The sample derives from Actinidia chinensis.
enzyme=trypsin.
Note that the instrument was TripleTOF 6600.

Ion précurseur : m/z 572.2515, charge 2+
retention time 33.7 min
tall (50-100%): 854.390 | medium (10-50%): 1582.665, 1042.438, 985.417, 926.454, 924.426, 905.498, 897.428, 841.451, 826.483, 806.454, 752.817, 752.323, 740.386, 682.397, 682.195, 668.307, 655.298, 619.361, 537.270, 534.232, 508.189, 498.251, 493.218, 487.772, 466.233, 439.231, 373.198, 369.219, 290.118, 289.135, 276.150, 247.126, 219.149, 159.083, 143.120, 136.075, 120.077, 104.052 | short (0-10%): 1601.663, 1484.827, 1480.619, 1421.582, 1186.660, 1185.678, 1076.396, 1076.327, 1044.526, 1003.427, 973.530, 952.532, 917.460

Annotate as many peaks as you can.
y4 466.233
y5 +A 537.270
y6 +M 668.307
y7 +W 854.390
y8 +M 985.417
y8^2+ 493.218
y9 +G 1042.438
b3 +TGM 290.118
Imm-M 104.052

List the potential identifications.
TGMWMAGDFK
Probability correct: 99%

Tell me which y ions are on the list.
y4, y5, y6, y7, y8 and y9.

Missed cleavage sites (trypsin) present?
No site was missed.